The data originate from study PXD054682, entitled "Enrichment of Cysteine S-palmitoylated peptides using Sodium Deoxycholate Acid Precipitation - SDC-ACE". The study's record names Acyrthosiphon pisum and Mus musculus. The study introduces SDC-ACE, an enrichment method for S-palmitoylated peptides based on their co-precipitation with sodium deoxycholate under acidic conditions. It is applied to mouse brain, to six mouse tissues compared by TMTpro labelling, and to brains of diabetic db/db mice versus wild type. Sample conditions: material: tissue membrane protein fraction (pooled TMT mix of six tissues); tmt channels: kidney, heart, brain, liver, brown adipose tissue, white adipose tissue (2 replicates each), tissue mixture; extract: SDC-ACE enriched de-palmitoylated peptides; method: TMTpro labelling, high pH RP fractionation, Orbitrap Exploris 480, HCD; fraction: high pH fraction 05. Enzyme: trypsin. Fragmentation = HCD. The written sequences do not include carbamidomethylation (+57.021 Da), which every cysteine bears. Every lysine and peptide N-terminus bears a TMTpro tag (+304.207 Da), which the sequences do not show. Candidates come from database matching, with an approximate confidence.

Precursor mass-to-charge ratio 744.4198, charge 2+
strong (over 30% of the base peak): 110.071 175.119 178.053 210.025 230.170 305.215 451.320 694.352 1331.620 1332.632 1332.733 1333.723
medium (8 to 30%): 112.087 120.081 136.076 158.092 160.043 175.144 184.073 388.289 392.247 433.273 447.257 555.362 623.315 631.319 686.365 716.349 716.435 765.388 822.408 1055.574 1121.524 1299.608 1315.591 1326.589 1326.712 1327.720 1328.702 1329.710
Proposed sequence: QVVCTIGPPGR (confidence 0.60)
Measured neutral mass: 1486.825 Da
Fragment assignments:
y1+: 175.119
intact tag: 305.215
b1+: 433.273
immonium R-NH3: 112.087
y1-NH3+: 158.092
y10+: 1055.574